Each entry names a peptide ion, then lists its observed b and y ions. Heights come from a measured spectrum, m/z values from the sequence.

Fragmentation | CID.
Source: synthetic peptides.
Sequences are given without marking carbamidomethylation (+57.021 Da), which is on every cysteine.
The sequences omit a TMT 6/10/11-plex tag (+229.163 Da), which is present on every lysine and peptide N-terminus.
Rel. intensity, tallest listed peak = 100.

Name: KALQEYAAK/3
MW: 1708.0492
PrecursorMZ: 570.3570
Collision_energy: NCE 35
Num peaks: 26
294.218 6 b1++
329.736 16 b2++
376.276 44 y1
386.278 31 b3++
405.732 3 y5++
447.313 44 y2
450.308 49 b4++
469.761 1 y6++
514.829 100 b5++
518.350 45 y3
526.303 6 y7++
561.821 23 y8++
587.428 5 b1
596.361 35 b6++
631.879 28 b7++
658.465 4 b2
667.398 26 b8++
681.413 33 y4
771.549 5 b3
810.456 19 y5
899.608 4 b4
938.514 11 y6
1028.651 3 b5
1051.599 5 y7
1122.636 3 y8
1262.751 1 b7

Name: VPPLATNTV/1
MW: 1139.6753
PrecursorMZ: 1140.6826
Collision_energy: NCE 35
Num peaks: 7
636.428 3 b4
707.465 4 b5
715.398 2 y7
808.513 3 b6
812.451 100 y8
922.556 4 b7
1023.604 5 b8

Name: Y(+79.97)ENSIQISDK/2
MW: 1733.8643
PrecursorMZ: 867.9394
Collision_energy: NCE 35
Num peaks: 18
376.276 64 y1
473.200 11 b1
491.303 8 y2
578.335 29 y3
602.242 12 b2
691.419 19 y4
716.285 13 b3
803.317 13 b4
819.477 100 y5
916.401 9 b5
932.561 9 y6
1019.593 11 y7
1044.460 24 b6
1133.636 14 y8
1157.544 23 b7
1244.576 6 b8
1262.679 14 y9
1359.603 53 b9

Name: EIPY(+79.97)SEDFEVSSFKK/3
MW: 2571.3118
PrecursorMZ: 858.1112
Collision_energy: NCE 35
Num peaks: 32
359.213 29 b1
367.270 1 y2++
376.276 19 y1
440.805 3 y3++
472.297 37 b2
484.321 6 y4++
527.837 9 y5++
569.350 1 b3
577.371 14 y6++
641.892 9 y7++
715.426 43 y8++
733.534 7 y2
772.940 17 y9++
812.379 6 b4
837.461 14 y10++
880.602 6 y3
899.411 4 b5
967.634 5 y4
1002.492 33 y12++
1028.454 6 b6
1051.018 100 y13++
1054.666 13 y5
1099.029 8 b14++
1107.560 27 y14++
1143.481 17 b7
1153.734 4 y6
1282.777 2 y7
1290.549 2 b8
1419.592 4 b9
1429.846 3 y8
1518.660 1 b10
1544.872 1 y9

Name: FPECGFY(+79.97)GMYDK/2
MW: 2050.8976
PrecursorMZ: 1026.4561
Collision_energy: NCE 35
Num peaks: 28
376.276 55 y1
377.239 44 b1
474.291 4 b2
491.303 8 y2
543.232 6 y6++
603.334 22 b3
616.767 1 y7++
645.277 5 y8++
654.366 10 y3
725.293 4 y9++
763.365 15 b4
785.406 6 y4
789.814 5 y10++
820.386 26 b5
838.340 100 y11++
842.428 16 y5
967.455 31 b6
1085.458 10 y6
1210.484 8 b7
1232.526 7 y7
1267.506 2 b8
1289.547 16 y8
1398.546 5 b9
1449.578 4 y9
1561.609 7 b10
1578.621 14 y10
1675.673 53 y11
1676.636 69 b11

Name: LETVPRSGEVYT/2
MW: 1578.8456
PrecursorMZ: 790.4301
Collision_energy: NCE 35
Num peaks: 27
283.129 4 y2
343.254 18 b1
454.727 1 y8++
463.287 10 b6++
472.297 33 b2
504.261 1 y9++
506.803 3 b7++
511.240 2 y4
535.314 8 b8++
573.345 29 b3
599.835 95 b9++
619.307 2 y11++
649.369 30 b10++
655.293 8 y6
672.413 62 b4
730.901 100 b11++
769.466 68 b5
811.394 2 y7
908.447 50 y8
925.567 2 b6
1007.516 14 y9
1012.599 3 b7
1069.620 2 b8
1108.563 46 y10
1198.663 6 b9
1237.606 31 y11
1297.731 8 b10

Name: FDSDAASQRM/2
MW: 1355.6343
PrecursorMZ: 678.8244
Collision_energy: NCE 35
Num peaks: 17
306.159 1 y2
377.239 6 b1
434.218 2 y3
492.266 39 b2
521.250 3 y4
579.298 5 b3
592.287 4 y5
604.299 24 b9++
663.324 100 y6
694.325 80 b4
765.362 12 b5
778.351 6 y7
836.399 18 b6
865.383 37 y8
923.431 6 b7
980.410 9 y9
1051.489 6 b8

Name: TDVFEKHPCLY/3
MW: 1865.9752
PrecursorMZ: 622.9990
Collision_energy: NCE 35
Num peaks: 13
446.245 10 b2
455.196 2 y3
523.786 8 y6++
545.313 2 b3
552.249 34 y4
589.845 20 b6++
658.374 100 b7++
661.842 1 y8++
689.308 2 y5
692.382 2 b4
706.901 2 b8++
711.376 10 y9++
821.424 8 b5

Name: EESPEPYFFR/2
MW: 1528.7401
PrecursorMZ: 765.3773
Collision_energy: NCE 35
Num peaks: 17
322.187 2 y2
359.213 13 b1
469.256 3 y3
488.255 29 b2
575.287 22 b3
632.319 1 y4
672.340 3 b4
729.372 100 y5
801.383 84 b5
858.414 2 y6
898.436 1 b6
955.467 24 y7
1042.499 31 y8
1061.499 13 b7
1171.542 15 y9
1208.567 11 b8
1355.636 8 b9

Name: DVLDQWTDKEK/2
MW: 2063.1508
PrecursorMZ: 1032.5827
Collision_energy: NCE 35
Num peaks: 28
345.197 13 b1
376.276 11 y1
444.266 10 b2
505.318 8 y2
539.829 1 y5++
557.350 9 b3
632.869 2 y6++
672.377 85 b4
696.898 32 y7++
754.411 7 y8++
780.427 5 b9++
800.435 14 b5
810.953 8 y9++
844.948 8 b10++
860.488 61 y10++
862.576 100 y3
977.603 11 y4
986.514 16 b6
1078.651 18 y5
1087.562 3 b7
1202.589 73 b8
1264.730 13 y6
1392.789 39 y7
1507.816 8 y8
1559.847 6 b9
1620.900 4 y9
1688.890 8 b10
1719.968 4 y10

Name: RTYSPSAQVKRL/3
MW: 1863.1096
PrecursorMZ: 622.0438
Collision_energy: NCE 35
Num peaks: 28
325.695 2 b3++
369.211 7 b4++
372.768 2 y4++
386.271 17 b1
417.737 2 b5++
436.798 3 y5++
461.253 8 b6++
472.316 14 y6++
487.319 2 b2
496.772 8 b7++
515.832 3 y7++
560.801 36 b8++
564.359 73 y8++
607.875 88 y9++
610.335 34 b9++
645.461 3 y3
650.382 2 b3
689.406 24 y10++
737.414 3 b4
739.930 100 y11++
744.529 7 y4
788.964 20 b10++
834.467 2 b5
921.499 3 b6
943.625 2 y6
992.536 5 b7
1120.595 3 b8
1127.710 2 y8

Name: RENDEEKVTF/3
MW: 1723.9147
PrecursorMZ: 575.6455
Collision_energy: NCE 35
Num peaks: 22
193.639 2 b1++
258.161 5 b2++
267.134 10 y2
315.182 9 b3++
372.696 100 b4++
386.271 2 b1
437.217 18 b5++
491.276 2 y6++
501.738 20 b6++
515.314 50 b2
629.357 2 b3
680.367 16 b7++
723.460 11 y4
729.901 21 b8++
744.384 6 b4
780.425 5 b9++
852.503 9 y5
873.426 1 b5
981.545 28 y6
1002.469 2 b6
1096.572 1 y7
1210.615 1 y8

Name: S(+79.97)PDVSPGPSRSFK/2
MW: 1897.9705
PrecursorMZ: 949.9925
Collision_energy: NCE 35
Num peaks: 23
376.276 9 y1
397.169 13 b1
523.344 6 y2
552.822 3 y8++
596.338 1 y9++
609.248 31 b3
610.376 13 y3
645.872 27 y10++
703.385 2 y11++
708.317 23 b4
751.912 49 y12++
762.358 10 b12++
766.477 4 y4
795.349 3 b5
853.509 2 y5
892.401 100 b6
1007.584 4 y7
1104.636 53 y8
1191.668 41 y9
1289.609 3 b10
1290.737 46 y10
1502.816 25 y12
1523.709 2 b12

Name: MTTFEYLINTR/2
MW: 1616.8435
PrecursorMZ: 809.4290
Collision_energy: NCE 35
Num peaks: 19
276.167 5 y2
361.211 27 b1
390.210 9 y3
462.258 21 b2
503.294 14 y4
563.306 18 b3
616.378 12 y5
710.374 16 b4
779.441 100 y6
839.417 48 b5
908.484 14 y7
1002.480 28 b6
1055.552 14 y8
1115.564 23 b7
1156.600 12 y9
1228.649 10 b8
1257.647 22 y10
1342.691 3 b9
1443.739 4 b10